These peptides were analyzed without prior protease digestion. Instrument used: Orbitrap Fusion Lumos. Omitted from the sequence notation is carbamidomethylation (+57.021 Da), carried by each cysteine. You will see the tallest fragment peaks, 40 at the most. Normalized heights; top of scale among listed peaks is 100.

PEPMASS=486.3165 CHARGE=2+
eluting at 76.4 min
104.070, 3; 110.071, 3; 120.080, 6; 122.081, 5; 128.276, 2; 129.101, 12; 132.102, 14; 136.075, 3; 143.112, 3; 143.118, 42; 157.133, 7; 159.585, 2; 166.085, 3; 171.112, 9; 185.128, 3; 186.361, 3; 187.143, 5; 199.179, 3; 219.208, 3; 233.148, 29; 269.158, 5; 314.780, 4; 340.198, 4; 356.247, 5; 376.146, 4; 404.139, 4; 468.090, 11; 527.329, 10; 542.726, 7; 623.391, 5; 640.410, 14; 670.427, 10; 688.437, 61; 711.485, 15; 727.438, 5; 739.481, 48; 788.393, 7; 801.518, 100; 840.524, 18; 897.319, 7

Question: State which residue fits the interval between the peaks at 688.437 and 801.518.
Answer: It works out to 113.081, which fits leucine or isoleucine (L/I) (residue mass 113.084).

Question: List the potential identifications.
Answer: GLLSRIVTL
Certainty: near certain, 99%
Alternative assignments: none close

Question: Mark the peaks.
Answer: y1 132.102, a2 143.118, b2 171.112, y2 233.148, b5 527.329, b6-NH3 623.391, b6 640.410, y6-H2O 670.427, y6 688.437, a7 711.485, b7 739.481, y7 801.518, b8 840.524

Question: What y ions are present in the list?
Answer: y1, y2, y6 and y7.

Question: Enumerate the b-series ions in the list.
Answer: b2, b5, b6, b7 and b8.

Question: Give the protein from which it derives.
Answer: Probable ATP-dependent RNA helicase DHX37 (DHX37, Q8IY37, Homo sapiens), residues 386 to 394.

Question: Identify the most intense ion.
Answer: The ion observed at m/z 801.518 is y7. It represents the last 7 residues (LSRIVTL), charge 1+.